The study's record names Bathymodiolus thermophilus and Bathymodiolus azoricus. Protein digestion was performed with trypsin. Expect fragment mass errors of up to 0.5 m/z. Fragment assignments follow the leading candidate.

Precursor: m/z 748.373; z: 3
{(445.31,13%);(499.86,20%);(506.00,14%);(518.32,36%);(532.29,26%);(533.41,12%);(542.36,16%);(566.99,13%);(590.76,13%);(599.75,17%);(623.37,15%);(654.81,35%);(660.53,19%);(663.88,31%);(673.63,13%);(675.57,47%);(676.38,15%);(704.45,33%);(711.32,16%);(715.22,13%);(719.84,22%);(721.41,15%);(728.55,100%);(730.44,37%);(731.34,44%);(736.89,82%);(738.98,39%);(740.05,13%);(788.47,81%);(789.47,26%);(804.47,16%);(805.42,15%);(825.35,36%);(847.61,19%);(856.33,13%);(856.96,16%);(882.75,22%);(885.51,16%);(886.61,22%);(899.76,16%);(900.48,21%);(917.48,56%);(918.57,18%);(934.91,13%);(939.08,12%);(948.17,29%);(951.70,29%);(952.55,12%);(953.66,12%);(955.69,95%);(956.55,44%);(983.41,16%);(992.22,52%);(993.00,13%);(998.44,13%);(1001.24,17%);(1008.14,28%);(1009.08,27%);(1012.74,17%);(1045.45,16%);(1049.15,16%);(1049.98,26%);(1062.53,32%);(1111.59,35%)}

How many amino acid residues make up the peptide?
Its length is 21 residues.

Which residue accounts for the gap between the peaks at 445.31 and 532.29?
For a gap of 86.98, the match is serine (S), with residue mass 87.03.

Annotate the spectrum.
y4 = 445.31; b9^2 = 499.86; y5 = 532.29; y11^2 = 566.99; b11-H2O^2 or y17^3 = 590.76; b11^2 = 599.75; y12^2 = 623.37; b12^2 = 663.88; b13^2 = 728.55; y7 = 731.34; y8 = 788.47; y8 isotope = 789.47; b16-H2O^2 = 847.61; b16^2 = 856.33; y17^2 = 885.51; y9 = 917.48; y9 isotope = 918.57; y18^2 = 934.91; b19^2 = 992.22; b9 = 998.44; y10 = 1045.45; b20^2 = 1049.15; b10 = 1111.59

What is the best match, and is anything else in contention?
INFVDHGTNLSQEGAQSLANK
Reliability: firm

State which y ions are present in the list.
y4, y5, y7, y8, y9, y10, y11, y12, y17 and y18.

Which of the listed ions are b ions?
b9, b10, b11, b12, b13, b16, b19 and b20.

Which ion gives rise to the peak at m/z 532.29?
Assignment for m/z 532.29: y5, i.e. the last 5 residues (SLANK), charge 1+.

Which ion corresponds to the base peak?
m/z 728.55: b13^2, the first 13 residues (INFVDHGTNLSQE), charge 2+.